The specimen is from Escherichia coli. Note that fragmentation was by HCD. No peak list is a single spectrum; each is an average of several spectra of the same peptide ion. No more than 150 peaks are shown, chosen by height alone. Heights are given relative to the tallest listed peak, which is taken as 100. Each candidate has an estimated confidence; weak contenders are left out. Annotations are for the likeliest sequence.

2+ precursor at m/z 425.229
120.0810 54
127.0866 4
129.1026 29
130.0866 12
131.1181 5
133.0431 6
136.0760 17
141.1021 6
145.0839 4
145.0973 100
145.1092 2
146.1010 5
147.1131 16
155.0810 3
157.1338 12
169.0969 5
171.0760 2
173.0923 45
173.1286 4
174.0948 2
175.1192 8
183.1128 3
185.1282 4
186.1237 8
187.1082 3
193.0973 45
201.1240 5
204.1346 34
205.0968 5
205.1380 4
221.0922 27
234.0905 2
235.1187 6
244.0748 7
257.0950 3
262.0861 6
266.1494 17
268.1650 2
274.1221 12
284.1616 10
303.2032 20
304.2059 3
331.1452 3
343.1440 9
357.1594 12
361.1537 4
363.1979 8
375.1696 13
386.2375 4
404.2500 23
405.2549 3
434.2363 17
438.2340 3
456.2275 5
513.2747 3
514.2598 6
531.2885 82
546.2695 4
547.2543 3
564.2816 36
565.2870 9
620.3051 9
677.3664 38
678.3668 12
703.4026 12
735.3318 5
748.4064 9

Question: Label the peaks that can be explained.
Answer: 147.1131 [y1+ +K], 204.1346 [y2+ +G], 303.2032 [y3+ +V], 404.2500 [y4+ +T], 564.2816 [y5+ +C[Carbamidomethyl]], 677.3664 [y6+ +L], 748.4064 [y7+ +A], 173.0923 [b2+ +TA], 547.2543 [b5+ +LC[Carbamidomethyl]T], 129.1026 [y1-H2O+], 130.0866 [y1-NH3+], 186.1237 [y2-H2O+], 187.1082 [y2-NH3+], 386.2375 [y4-H2O+], 546.2695 [y5-H2O+], 155.0810 [b2-H2O+], 268.1650 [b3-H2O+], 145.0973 [a2+], 157.1338 [int. AL-CO], 173.1286 [int. TV-CO], 183.1128 [int. TV-H2O], 185.1282 [int. AL], 201.1240 [int. TV], 234.0905 [int. C[Carbamidomethyl]T-CO], 244.0748 [int. C[Carbamidomethyl]T-H2O], 262.0861 [int. C[Carbamidomethyl]T], 274.1221 [int. LC[Carbamidomethyl]], 343.1440 [int. C[Carbamidomethyl]TV-H2O], 357.1594 [int. LC[Carbamidomethyl]T-H2O], 361.1537 [int. C[Carbamidomethyl]TV], 375.1696 [int. LC[Carbamidomethyl]T], 133.0431 [immonium C(cam)], 146.1010 [a2+ 13C], 174.0948 [b2+ 13C], 205.1380 [y2+ 13C], 304.2059 [y3+ 13C], 405.2549 [y4+ 13C], 565.2870 [y5+ 13C], 678.3668 [y6+ 13C]

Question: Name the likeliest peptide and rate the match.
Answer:
#1 TALC[Carbamidomethyl]TVGK	99%

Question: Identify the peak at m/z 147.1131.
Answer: Ion: y1+. m/z: 147.1131. Corresponds to the last residue (K), charge 1+.